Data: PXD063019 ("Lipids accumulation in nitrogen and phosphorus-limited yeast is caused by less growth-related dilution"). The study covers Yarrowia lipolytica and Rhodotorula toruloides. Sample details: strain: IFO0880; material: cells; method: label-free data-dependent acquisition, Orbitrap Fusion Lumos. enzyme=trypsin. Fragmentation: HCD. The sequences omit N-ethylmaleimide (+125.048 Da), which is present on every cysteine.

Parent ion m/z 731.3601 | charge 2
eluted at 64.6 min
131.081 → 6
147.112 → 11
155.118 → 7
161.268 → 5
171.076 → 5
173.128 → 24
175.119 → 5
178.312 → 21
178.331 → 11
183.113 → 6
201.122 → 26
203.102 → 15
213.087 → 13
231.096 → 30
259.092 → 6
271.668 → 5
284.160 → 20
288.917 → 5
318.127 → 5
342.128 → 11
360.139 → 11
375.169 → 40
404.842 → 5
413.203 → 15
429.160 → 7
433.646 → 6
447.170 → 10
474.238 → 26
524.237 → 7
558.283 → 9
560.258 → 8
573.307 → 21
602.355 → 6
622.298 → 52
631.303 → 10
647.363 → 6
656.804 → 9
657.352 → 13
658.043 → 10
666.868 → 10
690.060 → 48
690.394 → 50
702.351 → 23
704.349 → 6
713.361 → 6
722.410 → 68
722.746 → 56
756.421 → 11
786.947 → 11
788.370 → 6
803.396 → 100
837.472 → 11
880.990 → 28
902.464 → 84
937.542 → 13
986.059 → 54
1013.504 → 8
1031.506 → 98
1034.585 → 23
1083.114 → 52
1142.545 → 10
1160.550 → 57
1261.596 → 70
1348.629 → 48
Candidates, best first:
* LSTEEVTEVVCK (prob. 99%)
Elemental formula: C62H104N14O24S
Calculated monoisotopic mass: 1460.7069 Da
Precursor error: -0.8 ppm
Share of listed intensity explained: 59%
Backbone bonds with an ion: 11 of 11
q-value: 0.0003
Precursor neutral mass: 1460.706 Da
Stretches of unproven order: none
Assigned peaks:
803.396,y6+
1031.506,y8+
902.464,y7+
1261.596,y10+
1160.550,y9+
622.298,y10-H2O++
1348.629,y11+
375.169,y2+
231.096,int(TE)
201.122,b2+
474.238,y3+
173.128,a2+
702.351,y5+
573.307,y4+
284.160,b3-H2O+
413.203,b4-H2O+
203.102,int(TE-CO)
213.087,int(TE-H2O)
360.139,int(TEE)
147.112,y1+
342.128,int(TEE-H2O)
1142.545,y9-H2O+
631.303,y10++
447.170,int(STEE)
560.258,b5+
1013.504,y8-H2O+
183.113,b2-H2O+
259.092,int(EE)
318.127,int(STE)